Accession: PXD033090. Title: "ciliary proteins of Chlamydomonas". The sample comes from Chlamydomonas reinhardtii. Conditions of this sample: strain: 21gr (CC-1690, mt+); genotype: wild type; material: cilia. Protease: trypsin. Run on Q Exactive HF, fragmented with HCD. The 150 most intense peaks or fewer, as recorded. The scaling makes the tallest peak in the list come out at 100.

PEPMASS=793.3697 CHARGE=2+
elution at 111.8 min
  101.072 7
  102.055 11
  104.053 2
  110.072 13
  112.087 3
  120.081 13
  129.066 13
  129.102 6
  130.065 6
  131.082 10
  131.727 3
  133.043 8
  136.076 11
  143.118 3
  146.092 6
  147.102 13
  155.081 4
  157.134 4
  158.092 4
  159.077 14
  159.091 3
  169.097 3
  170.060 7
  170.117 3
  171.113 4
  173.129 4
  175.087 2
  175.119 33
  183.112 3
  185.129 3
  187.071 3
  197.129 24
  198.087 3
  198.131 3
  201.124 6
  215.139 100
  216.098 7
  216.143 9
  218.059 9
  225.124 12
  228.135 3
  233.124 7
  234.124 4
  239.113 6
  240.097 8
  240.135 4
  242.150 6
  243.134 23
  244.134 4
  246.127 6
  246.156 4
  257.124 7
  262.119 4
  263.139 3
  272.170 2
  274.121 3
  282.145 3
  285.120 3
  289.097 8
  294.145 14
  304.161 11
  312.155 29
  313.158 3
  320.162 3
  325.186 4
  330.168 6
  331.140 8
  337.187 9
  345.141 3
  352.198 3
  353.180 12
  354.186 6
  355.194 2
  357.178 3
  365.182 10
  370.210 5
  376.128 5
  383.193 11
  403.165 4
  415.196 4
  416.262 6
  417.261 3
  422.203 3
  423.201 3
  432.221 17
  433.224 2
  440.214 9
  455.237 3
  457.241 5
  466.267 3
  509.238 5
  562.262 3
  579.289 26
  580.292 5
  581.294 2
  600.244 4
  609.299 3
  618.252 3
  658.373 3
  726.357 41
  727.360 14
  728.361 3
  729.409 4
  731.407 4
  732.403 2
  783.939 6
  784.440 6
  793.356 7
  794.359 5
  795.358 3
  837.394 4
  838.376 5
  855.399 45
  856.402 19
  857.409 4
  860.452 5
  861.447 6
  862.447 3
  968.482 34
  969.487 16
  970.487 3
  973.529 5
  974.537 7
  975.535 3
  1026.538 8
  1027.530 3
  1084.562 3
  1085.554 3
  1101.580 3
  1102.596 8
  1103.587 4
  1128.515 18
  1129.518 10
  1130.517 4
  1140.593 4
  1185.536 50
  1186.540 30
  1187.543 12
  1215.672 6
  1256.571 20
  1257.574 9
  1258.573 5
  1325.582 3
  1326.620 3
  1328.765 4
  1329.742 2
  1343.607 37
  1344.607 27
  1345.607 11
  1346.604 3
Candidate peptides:
1) EISAGC(+57.02)LEFFQER	firm
Modifications: carbamidomethylation on C6; Chemical formula: C69H104N18O23S; Theoretical neutral mass: 1584.7242 Da; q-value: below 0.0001; Protein: Flagellar associated protein (CHLRE_12g536600v5, A0A2K3D574); Taxon: Chlamydomonas reinhardtii; Neutral mass: 1584.725 Da
Annotated peaks: 175.119 y1, 304.161 y2, 432.221 y3, 579.289 y4, 726.357 y5, 855.399 y6, 968.482 y7, 1128.515 y8, 1185.536 y9, 1256.571 y10, 1343.607 y11, 243.134 b2, 330.168 b3, 618.252 b6, 158.092 y1-NH3, 415.196 y3-NH3, 562.262 y4-NH3, 837.394 y6-H2O, 838.376 y6-NH3, 225.124 b2-H2O, 312.155 b3-H2O, 383.193 b4-H2O, 440.214 b5-H2O, 600.244 b6-H2O, 102.055 a1, 215.139 a2, 129.066 int AG, 131.082 int SA-CO, 159.077 int SA, 173.129 int IS-CO, 183.112 int IS-H2O, 198.087 int SAG-H2O, 201.124 int IS, 216.098 int SAG, 218.059 int GC(+57.02), 246.127 int C(+57.02)L-CO, 274.121 int C(+57.02)L, 289.097 int AGC(+57.02), 376.128 int SAGC(+57.02), 403.165 int C(+57.02)LE, 423.201 int FFQ, 101.072 imm Q, 112.087 imm R-NH3, 120.081 imm F, 133.043 imm C(cam), 216.143 a2 M+1, 313.158 b3-H2O M+1, 433.224 y3 M+1, 580.292 y4 M+1, 581.294 y4 M+2, 727.360 y5 M+1, 728.361 y5 M+2, 856.402 y6 M+1, 857.409 y6 M+2, 969.487 y7 M+1, 970.487 y7 M+2, 1129.518 y8 M+1, 1130.517 y8 M+2, 1186.540 y9 M+1, 1187.543 y9 M+2, 1257.574 y10 M+1, 1258.573 y10 M+2, 1344.607 y11 M+1, 1345.607 y11 M+2, 1346.604 y11 M+3